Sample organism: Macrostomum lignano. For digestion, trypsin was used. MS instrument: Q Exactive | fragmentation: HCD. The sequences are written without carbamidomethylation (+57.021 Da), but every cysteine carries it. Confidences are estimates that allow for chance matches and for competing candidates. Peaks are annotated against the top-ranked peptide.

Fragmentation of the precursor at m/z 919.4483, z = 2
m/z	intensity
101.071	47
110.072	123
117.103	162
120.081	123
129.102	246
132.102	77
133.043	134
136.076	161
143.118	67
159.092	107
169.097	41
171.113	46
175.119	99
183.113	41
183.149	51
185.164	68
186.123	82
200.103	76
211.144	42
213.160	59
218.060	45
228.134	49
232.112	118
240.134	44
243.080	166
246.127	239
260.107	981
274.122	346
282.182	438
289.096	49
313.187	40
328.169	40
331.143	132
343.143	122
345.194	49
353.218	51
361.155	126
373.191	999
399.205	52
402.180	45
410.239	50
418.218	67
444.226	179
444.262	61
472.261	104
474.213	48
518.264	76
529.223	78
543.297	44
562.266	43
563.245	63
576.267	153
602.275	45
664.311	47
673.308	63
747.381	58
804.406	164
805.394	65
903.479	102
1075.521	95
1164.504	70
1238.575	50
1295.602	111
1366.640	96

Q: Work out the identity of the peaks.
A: 132.10: y1 | 562.27: y5 | 747.38: y7 | 804.41: y8 | 903.48: y9 | 1075.52: y11 | 1238.58: y12 | 1295.60: y13 | 1366.64: y14 | 260.11: b2 | 373.19: b3 | 472.26: b4 | 543.30: b5 | 313.19: y3-H2O | 232.11: a2 | 345.19: a3 | 444.26: a4 | 143.12: internal VA-CO | 171.11: internal VA | 185.16: internal LV-CO | 186.12: internal GK | 200.10: internal AQ | 213.16: internal LV | 218.06: internal GC | 228.13: internal VAG | 246.13: internal CL-CO | 274.12: internal CL | 289.10: internal GCA | 444.23: internal CLVA | 101.07: immonium Q | 133.04: immonium C(cam) | 136.08: immonium Y

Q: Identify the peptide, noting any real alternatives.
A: VCLVAGYGDVGKGCAQAL
Posterior probability: 0.99

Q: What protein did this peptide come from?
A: Adenosylhomocysteinase (BOX15_Mlig007282g1, A0A267DL78), residues 215 to 232 (not unique: other genes encoding it, 2).

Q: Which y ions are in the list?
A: y1, y5, y7, y8, y9, y11, y12, y13 and y14.